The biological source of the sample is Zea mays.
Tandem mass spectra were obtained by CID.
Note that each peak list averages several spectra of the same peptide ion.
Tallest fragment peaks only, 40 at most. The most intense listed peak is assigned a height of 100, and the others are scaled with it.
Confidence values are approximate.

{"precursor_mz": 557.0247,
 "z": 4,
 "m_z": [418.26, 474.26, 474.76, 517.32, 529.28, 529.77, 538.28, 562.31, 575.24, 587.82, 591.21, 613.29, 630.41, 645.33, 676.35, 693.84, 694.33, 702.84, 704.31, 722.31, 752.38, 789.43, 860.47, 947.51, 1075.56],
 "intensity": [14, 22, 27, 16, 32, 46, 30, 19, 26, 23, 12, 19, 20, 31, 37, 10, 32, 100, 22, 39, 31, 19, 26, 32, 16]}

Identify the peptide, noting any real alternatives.
#1 AC(cam)TIEFVDDVQSAINHIHR	near certain

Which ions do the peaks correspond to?
562.31: y4
676.35: y5
789.43: y6
860.47: y7
947.51: y8
474.26: y8²⁺
1075.56: y9
538.28: y9²⁺
587.82: y10²⁺
645.33: y11²⁺
702.84: y12²⁺
752.38: y13²⁺
575.24: b5
722.31: b6
529.28: y9-H2O²⁺
529.77: y9-NH3²⁺
693.84: y12-H2O²⁺
694.33: y12-NH3²⁺

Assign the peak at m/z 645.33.
Identity of m/z 645.33: y11²⁺ - the last 11 residues (DVQSAINHIHR), charge 2+.

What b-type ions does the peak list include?
b5 and b6.